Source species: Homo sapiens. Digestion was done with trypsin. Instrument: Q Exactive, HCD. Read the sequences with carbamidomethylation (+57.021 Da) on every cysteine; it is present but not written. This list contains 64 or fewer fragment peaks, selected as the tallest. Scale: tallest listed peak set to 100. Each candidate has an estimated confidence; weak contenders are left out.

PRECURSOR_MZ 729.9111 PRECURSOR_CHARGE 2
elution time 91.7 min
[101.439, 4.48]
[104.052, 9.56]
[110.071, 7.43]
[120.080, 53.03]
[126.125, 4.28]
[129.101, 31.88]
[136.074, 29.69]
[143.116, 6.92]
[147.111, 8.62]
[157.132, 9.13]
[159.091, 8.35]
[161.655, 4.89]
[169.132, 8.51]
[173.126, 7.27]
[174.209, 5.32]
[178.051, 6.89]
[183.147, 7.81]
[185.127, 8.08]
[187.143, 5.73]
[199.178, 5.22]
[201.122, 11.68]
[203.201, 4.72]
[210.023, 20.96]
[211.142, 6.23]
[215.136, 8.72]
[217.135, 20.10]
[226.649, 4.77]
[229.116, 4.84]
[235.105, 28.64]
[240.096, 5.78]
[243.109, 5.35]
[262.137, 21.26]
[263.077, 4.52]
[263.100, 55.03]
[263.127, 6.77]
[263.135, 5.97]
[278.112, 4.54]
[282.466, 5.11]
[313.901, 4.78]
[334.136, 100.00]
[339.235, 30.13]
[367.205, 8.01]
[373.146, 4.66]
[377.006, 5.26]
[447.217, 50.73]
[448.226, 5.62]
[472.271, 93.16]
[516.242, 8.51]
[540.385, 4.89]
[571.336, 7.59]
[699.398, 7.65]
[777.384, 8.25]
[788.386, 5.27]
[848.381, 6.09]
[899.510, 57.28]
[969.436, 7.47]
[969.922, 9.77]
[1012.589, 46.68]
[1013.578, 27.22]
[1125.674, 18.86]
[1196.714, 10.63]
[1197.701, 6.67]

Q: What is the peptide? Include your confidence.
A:
#1 DFALLSLQVPLKD [almost certain]

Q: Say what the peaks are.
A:
120.080,immonium F
157.132,internal AL-CO
173.126,internal LS-CO
183.147,internal PL-CO
185.127,internal AL
201.122,internal LS
211.142,internal PL
235.105,a2
262.137,y2
263.100,b2
334.136,b3
339.235,internal PLK
447.217,b4
472.271,y4
571.336,y5
699.398,y6
899.510,y8
1012.589,y9
1125.674,y10
1196.714,y11

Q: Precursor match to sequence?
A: Theoretical m/z = 729.9138, thus error = -3.7 ppm.

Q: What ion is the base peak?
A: Ion: b3. m/z: 334.136. Corresponds to the first 3 residues (DFA), charge 1+.

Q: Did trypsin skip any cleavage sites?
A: 1 found, after K12.

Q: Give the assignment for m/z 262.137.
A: That peak, m/z 262.137, is y2: the last 2 residues (KD), charge 1+.